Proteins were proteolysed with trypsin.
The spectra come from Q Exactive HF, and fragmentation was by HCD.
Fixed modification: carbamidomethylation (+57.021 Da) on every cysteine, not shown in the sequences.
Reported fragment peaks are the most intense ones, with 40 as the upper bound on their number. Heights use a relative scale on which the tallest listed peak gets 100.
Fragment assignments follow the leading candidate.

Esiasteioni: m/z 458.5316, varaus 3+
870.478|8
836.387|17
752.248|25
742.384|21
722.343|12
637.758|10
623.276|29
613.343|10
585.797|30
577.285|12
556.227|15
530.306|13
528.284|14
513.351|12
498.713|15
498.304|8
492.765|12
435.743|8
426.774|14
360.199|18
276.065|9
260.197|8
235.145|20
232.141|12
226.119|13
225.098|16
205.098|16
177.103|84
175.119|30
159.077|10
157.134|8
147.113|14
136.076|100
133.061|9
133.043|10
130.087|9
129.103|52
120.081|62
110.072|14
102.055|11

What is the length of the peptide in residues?
10 residues in total.

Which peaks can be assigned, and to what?
m/z 133.043: imm. C(cam)
m/z 136.076: imm. Y
m/z 175.119: y1
m/z 235.145: a2
m/z 498.713: y7^2
m/z 556.227: y8^2
m/z 623.276: y4
m/z 637.758: y9^2
m/z 722.343: y5
m/z 836.387: y6

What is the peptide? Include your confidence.
VYDCNVCCKR [almost certain]

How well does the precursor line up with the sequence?
The calculated m/z comes out at 458.5301, for an error of +3.2 ppm.

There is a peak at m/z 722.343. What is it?
Ion: y5. m/z: 722.343. Corresponds to the last 5 residues (VCCKR), charge 1+.

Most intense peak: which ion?
m/z 136.076 is due to imm. Y, that is, the immonium ion of tyrosine.

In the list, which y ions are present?
y1, y4, y5, y6, y7, y8 and y9.